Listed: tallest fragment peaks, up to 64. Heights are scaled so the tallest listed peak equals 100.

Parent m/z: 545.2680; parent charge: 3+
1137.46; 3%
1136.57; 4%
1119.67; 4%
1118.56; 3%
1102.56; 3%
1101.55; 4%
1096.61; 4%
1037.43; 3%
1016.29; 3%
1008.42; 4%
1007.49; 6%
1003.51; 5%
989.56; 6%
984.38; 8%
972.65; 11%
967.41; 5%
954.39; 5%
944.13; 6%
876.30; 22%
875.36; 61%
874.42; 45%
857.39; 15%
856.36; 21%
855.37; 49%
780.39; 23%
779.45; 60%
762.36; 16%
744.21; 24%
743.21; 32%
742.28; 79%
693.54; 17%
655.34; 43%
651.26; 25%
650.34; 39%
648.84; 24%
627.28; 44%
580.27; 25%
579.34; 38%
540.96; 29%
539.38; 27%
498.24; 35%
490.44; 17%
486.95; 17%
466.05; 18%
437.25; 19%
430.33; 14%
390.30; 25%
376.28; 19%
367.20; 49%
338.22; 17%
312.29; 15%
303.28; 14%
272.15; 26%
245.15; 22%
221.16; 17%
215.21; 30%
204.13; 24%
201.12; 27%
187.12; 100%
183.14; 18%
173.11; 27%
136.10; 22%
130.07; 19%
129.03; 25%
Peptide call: LSHLQAELDEMYGK (99%)
Precursor mass error: +0.3 ppm | Intensity explained: 59% | Cleavages seen: 10 of 13 | Protein's organism: Mus musculus
What each peak is:
- 129.03: y1-H2O
- 136.10: Y immonium
- 173.11: a2
- 183.14: b2-H2O
- 187.12: y2-NH3
- 201.12: b2
- 204.13: y2
- 338.22: b3
- 367.20: y3
- 390.30: b7++
- 498.24: y4
- 539.38: p-H2O+++
- 579.34: b5
- 627.28: y5
- 648.84: y11++
- 650.34: b6
- 742.28: y6
- 743.21: y6 13C
- 762.36: b7-NH3
- 779.45: b7
- 780.39: b7 13C
- 855.37: y7
- 856.36: y7 13C
- 967.41: y8-NH3
- 984.38: y8
- 989.56: b9-H2O
- 1007.49: b9
- 1008.42: b9 13C
- 1037.43: y9-H2O
- 1118.56: b10-H2O
- 1136.57: b10
- 1137.46: b10 13C

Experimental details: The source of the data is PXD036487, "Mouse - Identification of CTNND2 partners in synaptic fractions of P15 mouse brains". The material is from Mus musculus. The sample: strain: Swiss; material: brain synaptic membrane fraction; time: postnatal day 15. Peptides were produced with trypsin as the protease. Spectra from Orbitrap Fusion, fragmentation method HCD. Fragment tolerance: 0.5 m/z.